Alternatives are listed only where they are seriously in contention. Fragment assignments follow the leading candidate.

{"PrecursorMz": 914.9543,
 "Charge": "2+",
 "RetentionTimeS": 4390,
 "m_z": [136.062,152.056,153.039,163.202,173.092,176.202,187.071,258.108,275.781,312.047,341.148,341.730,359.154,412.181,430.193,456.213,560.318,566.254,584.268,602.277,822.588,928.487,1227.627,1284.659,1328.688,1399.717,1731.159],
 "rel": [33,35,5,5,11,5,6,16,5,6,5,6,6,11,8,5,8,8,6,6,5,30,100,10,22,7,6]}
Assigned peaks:
560.318 y5
928.487 y9
1227.627 y12 +PTT
1328.688 y13 +T
1399.717 y14 +A
173.092 b2 +TA
359.154 b4 +GE
430.193 b5 +A
602.277 b7 +AT
341.148 b4-H2O
412.181 b5-H2O
584.268 b7-H2O
187.071 internal-GE
258.108 internal-AGE
Match: TAGEAATPTTPAAETGLNR (confidence 90%)
Modified residues: none
Chemical formula: C75H125N23O30
Monoisotopic mass: 1827.8963 Da
Mass error: -1.2 ppm
Matched intensity: 65%
Bonds covered: 7 of 18
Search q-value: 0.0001
Neutral mass: 1827.894 Da
Termini: one end was not made by the enzyme
Order not shown by the fragments: T1-A2, G3-E4, P8-T10, P11-E14, T15-R19

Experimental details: Sample conditions: strain: CEA10; material: resting conidia. Enzymatic digestion was performed using trypsin. Instrument: Q Exactive.